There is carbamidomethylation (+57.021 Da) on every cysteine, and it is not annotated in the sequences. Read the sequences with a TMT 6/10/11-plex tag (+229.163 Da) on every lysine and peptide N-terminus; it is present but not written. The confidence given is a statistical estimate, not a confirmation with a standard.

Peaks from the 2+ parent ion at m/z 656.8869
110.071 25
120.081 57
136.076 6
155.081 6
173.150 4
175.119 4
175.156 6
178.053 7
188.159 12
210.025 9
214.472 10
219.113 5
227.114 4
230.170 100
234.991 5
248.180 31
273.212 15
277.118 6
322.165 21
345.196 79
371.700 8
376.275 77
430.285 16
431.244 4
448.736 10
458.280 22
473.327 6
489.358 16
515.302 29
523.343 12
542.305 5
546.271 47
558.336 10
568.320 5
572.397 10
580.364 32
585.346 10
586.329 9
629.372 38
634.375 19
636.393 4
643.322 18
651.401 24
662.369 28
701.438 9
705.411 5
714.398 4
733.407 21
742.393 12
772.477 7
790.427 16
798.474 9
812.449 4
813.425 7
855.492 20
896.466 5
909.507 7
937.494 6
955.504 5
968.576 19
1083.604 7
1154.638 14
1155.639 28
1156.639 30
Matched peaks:
376.275 → y(1)
523.343 → y(2)
580.364 → y(3)
651.401 → y(4)
798.474 → y(5)
855.492 → y(6)
968.576 → y(7)
345.196 → b(1)
458.280 → b(2)
515.302 → b(3)
662.369 → b(4)
733.407 → b(5)
790.427 → b(6)
937.494 → b(7)
634.375 → y(4)-NH3
430.285 → a(2)
705.411 → a(5)
909.507 → a(7)
219.113 → FA internal
120.081 → F immonium
230.170 → intact tag
Best candidate: DLGFAGFK, probability 99%
Mods: only the fixed ones; Elemental formula: C57[13C]8H99N11[15N]2O15; Calculated monoisotopic mass: 1311.7593 Da; Bonds covered: 7 of 7; Observed mass: 1311.759 Da
Likely also present: SNDPVATAFAEM(+15.99)LK/3 at m/z 656.69, with b(2) 431.244, y(2) 489.358, b(3) 546.271, y(3) 636.393, b(4) 643.322, b(5) 742.393, b(6) 813.425

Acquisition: The protease used was trypsin.